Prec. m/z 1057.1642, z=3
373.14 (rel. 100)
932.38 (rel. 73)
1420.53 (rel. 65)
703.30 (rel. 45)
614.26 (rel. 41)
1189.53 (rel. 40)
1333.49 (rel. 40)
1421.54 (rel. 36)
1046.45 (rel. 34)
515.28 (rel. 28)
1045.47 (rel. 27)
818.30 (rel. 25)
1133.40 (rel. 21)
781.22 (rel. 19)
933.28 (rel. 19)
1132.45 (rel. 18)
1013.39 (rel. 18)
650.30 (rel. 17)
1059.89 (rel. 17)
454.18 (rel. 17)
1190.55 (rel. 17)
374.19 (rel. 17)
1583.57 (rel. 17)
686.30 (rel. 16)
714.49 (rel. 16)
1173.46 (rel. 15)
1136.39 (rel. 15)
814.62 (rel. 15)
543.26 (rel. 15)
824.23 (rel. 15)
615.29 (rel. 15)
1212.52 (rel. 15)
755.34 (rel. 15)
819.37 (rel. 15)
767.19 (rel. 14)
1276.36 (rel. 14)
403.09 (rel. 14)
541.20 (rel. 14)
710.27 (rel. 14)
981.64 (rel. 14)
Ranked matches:
1) VKETGVPVSEADSSSLYSGSGSINDSQDPTR, probability 99%
Mods: none
Chemical formula: C130H209N37O55
Mass error: +0.4 ppm
Bond coverage: 14 of 30
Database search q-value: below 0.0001
Source protein: Cytochrome c oxidase subunit 1 (Tery_1778, Q114N7)
Location: 558-588
Protein's organism: Trichodesmium erythraeum
Peak assignments: 373.14 is y3, 374.19 is y3 isotope, 515.28 is b5, 614.26 is b6, 615.29 is b6 isotope, 650.30 is b13(2+), 686.30 is y6-NH3, 703.30 is y6, 818.30 is y7, 819.37 is y7 isotope, 932.38 is y8, 933.28 is y8 isotope, 1045.47 is y9, 1132.45 is y10, 1189.53 is y11, 1190.55 is y11 isotope, 1212.52 is b12, 1333.49 is y13, 1420.53 is y14, 1421.54 is y14 isotope, 1583.57 is y15

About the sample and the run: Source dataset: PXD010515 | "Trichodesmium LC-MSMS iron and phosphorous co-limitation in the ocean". The sample analysed here came from Trichodesmium erythraeum IMS101. Experimental condition: strain: IMS101. The peptides come from proteins digested with trypsin. Instrument | Orbitrap Fusion. The fragment scans are low resolution (about ±0.5 m/z).